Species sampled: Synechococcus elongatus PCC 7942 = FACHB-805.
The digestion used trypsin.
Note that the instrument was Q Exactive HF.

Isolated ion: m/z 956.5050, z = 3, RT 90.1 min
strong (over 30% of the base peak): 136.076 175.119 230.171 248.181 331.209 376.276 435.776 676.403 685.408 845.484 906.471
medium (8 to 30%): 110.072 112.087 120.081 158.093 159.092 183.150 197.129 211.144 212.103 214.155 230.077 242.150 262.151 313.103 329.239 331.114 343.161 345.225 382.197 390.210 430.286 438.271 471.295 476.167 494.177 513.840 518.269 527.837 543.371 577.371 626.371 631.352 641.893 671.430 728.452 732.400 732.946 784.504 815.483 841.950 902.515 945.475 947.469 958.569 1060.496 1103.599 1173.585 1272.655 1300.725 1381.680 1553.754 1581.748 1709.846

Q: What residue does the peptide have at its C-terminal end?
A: R = arginine.

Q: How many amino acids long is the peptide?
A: Its length is 24 residues.

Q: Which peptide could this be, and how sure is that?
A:
1. [TMT6plex]-VTLQGSSSNYDSVNDLLLTLQQSR (confidence 0.99)

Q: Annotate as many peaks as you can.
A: y1 (175.12), y2 (262.15), y3 (390.21), y4 (518.27), y5 (631.35), y6 (732.40), y7 (845.48), y8 (958.57), y11 (1300.73), b1 (329.24), b2 (430.29), b3 (543.37), b4 (671.43), b5 (728.45), b6 (815.48), b7 (902.52), b9 (1103.60), b11 (1381.68), y1-NH3 (158.09), int(NDL) (343.16), imm R-NH3 (112.09), imm Y (136.08), whole tag (230.17)

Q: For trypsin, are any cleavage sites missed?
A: Missed sites: 0.

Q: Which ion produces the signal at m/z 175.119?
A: The ion y1 gives the peak at m/z 175.119; it corresponds to the last residue (R), charge 1+.